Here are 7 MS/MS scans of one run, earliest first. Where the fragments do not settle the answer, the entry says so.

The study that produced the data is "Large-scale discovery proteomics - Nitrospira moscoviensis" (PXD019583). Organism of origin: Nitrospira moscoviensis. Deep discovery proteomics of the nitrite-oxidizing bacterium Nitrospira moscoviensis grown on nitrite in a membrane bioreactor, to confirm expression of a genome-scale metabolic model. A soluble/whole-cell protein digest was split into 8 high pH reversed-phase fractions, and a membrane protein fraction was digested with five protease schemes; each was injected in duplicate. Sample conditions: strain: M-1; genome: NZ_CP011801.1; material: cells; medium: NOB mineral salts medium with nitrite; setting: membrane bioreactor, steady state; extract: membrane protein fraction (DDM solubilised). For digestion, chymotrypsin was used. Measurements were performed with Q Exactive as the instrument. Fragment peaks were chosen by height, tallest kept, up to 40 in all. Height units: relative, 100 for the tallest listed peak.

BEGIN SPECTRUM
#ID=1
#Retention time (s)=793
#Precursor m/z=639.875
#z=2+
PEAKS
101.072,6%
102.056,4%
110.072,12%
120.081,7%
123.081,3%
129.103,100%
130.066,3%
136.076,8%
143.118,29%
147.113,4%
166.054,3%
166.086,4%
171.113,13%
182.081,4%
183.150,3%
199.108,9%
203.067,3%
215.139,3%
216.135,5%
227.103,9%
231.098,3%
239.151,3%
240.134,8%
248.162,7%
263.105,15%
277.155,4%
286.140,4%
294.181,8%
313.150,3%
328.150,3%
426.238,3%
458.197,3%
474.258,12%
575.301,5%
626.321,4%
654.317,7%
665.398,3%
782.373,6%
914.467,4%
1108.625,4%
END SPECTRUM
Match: AVDSKIKGSVKF, probability 0.90
Share of listed intensity explained: 21% | Observed mass: 1277.735 Da | Residues the ladder does not order: A1-V2, S4-I6, K7-V10
Ion assignments: 166.086 -> y1, 294.181 -> y2, 665.398 -> y6, 171.113 -> b2, 286.140 -> b3, 277.155 -> y2-NH3, 143.118 -> a2, 120.081 -> imm F

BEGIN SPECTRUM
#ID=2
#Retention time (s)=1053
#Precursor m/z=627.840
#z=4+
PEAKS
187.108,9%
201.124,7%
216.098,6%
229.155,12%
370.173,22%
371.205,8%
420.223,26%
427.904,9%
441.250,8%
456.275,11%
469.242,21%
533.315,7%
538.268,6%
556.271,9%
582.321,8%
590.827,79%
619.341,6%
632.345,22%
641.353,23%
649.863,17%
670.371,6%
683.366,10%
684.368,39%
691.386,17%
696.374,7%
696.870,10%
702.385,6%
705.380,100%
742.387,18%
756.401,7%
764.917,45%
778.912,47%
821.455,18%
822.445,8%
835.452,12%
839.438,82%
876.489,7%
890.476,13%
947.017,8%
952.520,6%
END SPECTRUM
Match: RKVRIEEPGDTQFLPGSQVSKH, probability 0.90
Share of listed intensity explained: 69% | Observed mass: 2507.331 Da | Residues the ladder does not order: R1-E7, P8-G9, G16-V19, S20-H22
Ion assignments: 371.205 -> y3, 742.387 -> y7, 839.438 -> y8, 420.223 -> y8^2+, 952.520 -> y9, 456.275 -> b7^2+, 533.315 -> b9^2+, 590.827 -> b10^2+, 641.353 -> b11^2+, 427.904 -> b11^3+, 705.380 -> b12^2+, 778.912 -> b13^2+, 835.452 -> b14^2+, 582.321 -> b10-NH3^2+, 632.345 -> b11-H2O^2+, 696.374 -> b12-H2O^2+, 696.870 -> b12-NH3^2+, 187.108 -> int VS, 216.098 -> int SQ, 370.173 -> int PGSQ, 469.242 -> int PGSQV, 556.271 -> int PGSQVS

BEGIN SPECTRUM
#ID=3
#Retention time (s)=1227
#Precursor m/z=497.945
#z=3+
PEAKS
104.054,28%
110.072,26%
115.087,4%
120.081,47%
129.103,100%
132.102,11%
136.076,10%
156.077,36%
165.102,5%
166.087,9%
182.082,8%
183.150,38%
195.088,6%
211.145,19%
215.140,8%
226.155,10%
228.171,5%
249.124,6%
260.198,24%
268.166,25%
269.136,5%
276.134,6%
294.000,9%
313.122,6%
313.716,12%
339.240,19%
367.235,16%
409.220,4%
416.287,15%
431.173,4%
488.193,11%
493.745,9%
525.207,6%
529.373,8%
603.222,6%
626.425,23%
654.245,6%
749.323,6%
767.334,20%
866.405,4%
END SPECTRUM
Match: IEGHTDNVPIGVKL, probability 0.90
Share of listed intensity explained: 32% | Observed mass: 1490.813 Da | Residues the ladder does not order: I1-N7, G11-V12
Ion assignments: 132.102 -> y1, 260.198 -> y2, 416.287 -> y4, 529.373 -> y5, 626.425 -> y6, 313.716 -> y6^2+, 767.334 -> b7, 866.405 -> b8, 749.323 -> b7-H2O, 215.140 -> a2, 268.166 -> int PIG, 367.235 -> int VPIG, 110.072 -> imm H

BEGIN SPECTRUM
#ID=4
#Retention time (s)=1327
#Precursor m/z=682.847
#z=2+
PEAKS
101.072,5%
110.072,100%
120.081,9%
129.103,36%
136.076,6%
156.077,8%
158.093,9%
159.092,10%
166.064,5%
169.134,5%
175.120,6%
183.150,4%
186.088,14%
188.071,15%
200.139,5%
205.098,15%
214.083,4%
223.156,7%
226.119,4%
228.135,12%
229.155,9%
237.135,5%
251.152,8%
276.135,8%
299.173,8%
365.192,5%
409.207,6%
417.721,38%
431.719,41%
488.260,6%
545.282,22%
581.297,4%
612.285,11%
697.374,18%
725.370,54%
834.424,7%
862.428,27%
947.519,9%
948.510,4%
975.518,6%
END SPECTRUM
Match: [+27.9949]-GQQRNLHINAW, probability 0.75
Observed mass: 1363.679 Da
Ion assignments: 205.098 -> y1, 276.135 -> y2, 214.083 -> b2, 612.285 -> b5, 725.370 -> b6, 862.428 -> b7, 431.719 -> b7^2+, 975.518 -> b8, 488.260 -> b8^2+, 545.282 -> b9^2+, 186.088 -> a2, 697.374 -> a6, 947.519 -> a8, 200.139 -> int NL-CO, 223.156 -> int LH-CO, 228.135 -> int NL, 251.152 -> int LH, 299.173 -> int INA, 365.192 -> int NLH, 101.072 -> imm Q, 110.072 -> imm H, 159.092 -> imm W

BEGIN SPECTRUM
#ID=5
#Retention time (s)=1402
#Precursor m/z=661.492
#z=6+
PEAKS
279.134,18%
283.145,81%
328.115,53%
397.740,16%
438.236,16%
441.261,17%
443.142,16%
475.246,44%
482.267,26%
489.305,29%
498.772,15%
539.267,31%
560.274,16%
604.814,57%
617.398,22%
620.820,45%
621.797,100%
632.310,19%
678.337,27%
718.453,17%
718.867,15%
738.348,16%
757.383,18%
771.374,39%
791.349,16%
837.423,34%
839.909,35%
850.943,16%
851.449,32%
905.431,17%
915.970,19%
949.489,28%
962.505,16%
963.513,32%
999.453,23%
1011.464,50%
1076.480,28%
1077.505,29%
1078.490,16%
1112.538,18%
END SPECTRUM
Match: AGVGERTREGNDLWHEM[+15.9949]QESKVIDPDDYTKSKAAL picked at isotope +2, probability 0.90
Share of listed intensity explained: 39% | Observed mass: 3962.908 Da (M+2 peak) | Residues the ladder does not order: A1-D12, E16-V22, I23-D24, P25-D26, S31-L35
Ion assignments: 489.305 -> y5, 617.398 -> y6, 718.453 -> y7, 441.261 -> y8^2+, 498.772 -> y9^2+, 604.814 -> y11^2+, 718.867 -> y13^2+, 621.797 -> b12^2+, 678.337 -> b13^2+, 771.374 -> b14^2+, 839.909 -> b15^2+, 560.274 -> b15^3+, 328.115 -> int DPD, 443.142 -> int DPDD

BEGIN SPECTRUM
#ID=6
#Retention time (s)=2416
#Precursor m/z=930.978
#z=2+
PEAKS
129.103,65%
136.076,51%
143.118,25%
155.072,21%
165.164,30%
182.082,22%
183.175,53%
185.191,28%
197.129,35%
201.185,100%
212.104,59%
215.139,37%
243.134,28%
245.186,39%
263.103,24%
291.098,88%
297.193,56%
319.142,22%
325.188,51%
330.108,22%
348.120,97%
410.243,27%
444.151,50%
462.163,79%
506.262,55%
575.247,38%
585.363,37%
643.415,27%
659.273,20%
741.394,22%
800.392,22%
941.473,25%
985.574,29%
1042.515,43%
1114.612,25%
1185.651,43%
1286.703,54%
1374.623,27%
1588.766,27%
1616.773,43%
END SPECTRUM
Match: [+27.9949]-DFGNLTAENIDRIEIL, probability 0.85
Share of listed intensity explained: 52% | Observed mass: 1859.941 Da | Residues the ladder does not order: D1-F2, N9-D11, I13-E14
Ion assignments: 245.186 -> y2, 643.415 -> y5, 985.574 -> y8, 1114.612 -> y9, 1185.651 -> y10, 1286.703 -> y11, 291.098 -> b2, 348.120 -> b3, 462.163 -> b4, 575.247 -> b5, 1374.623 -> b12, 1616.773 -> b14, 330.108 -> b3-H2O, 444.151 -> b4-H2O, 659.273 -> b6-NH3, 263.103 -> a2, 1588.766 -> a14, 197.129 -> int LT-H2O, 215.139 -> int LT, 243.134 -> int IE, 319.142 -> int FGN

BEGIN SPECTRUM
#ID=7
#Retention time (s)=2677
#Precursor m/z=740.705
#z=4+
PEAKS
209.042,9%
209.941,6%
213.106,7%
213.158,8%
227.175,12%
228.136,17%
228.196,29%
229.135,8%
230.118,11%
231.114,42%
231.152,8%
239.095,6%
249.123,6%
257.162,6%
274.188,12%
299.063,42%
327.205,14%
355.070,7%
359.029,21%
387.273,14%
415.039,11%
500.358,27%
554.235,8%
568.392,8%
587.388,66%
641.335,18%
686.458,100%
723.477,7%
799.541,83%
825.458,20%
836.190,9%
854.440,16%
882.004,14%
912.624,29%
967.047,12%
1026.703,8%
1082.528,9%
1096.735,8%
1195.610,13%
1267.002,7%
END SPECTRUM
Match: KDTAGPAVNPMIKVINIVALLIVSLIVR picked at isotope +2, probability 0.99
Share of listed intensity explained: 66% | Observed mass: 2958.791 Da (M+2 peak) | Residues the ladder does not order: K1-A7, V8-N9, P10-M11, K13-N16, V27-R28
Ion assignments: 274.188 -> y2, 387.273 -> y3, 500.358 -> y4, 587.388 -> y5, 686.458 -> y6, 799.541 -> y7, 912.624 -> y8, 1096.735 -> y10, 641.335 -> b7, 854.440 -> b9, 1082.528 -> b11, 1195.610 -> b12, 825.458 -> b16^2+, 882.004 -> b17^2+, 967.047 -> b19^2+, 257.162 -> y2-NH3, 213.158 -> int VI, 227.175 -> int LL, 228.136 -> int IN, 327.205 -> int VIN